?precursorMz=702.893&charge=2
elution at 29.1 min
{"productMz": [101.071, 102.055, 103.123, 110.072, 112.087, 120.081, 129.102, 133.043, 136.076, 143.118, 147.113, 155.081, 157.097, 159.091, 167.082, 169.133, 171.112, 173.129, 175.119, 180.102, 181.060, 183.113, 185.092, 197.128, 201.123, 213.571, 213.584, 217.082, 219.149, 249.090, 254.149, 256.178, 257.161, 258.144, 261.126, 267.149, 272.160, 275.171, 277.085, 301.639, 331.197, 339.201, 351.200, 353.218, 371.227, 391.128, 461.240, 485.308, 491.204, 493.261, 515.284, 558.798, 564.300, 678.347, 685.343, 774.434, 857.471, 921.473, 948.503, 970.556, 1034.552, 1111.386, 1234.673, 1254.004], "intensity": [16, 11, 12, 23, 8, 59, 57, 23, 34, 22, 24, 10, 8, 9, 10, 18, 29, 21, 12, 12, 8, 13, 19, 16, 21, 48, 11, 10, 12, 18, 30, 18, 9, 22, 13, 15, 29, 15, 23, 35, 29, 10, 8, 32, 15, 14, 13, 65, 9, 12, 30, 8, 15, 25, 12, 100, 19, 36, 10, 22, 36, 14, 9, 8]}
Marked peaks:
| m/z | ion |
|---|---|
| 147.113 | y1+ |
| 493.261 | y5+ |
| 564.300 | y6+ |
| 774.434 | y8+ |
| 921.473 | y9+ |
| 461.240 | y9++ |
| 1034.552 | y10+ |
| 1234.673 | y12+ |
| 171.112 | b2+ |
| 272.160 | b3+ |
| 371.227 | b4+ |
| 129.102 | y1-H2O+ |
| 857.471 | y9-CH4SO+ |
| 970.556 | y10-CH4SO+ |
| 558.798 | y11-NH3++ |
| 254.149 | b3-H2O+ |
| 353.218 | b4-H2O+ |
| 143.118 | a2+ |
Rank 1: AVTVIM(+15.99)PIASTASK [0.70]; AVTVIM(+15.99)PLASTASK [0.30]

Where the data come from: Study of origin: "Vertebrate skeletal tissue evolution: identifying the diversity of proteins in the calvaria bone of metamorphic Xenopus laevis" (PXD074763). The sample under study is from Xenopus laevis. Sample details: material: calvaria bone (frontoparietal); time: stage NF60 (metamorphic tadpole). The protease here was trypsin. The instrument was Q Exactive HF-X, and the fragmentation method was HCD.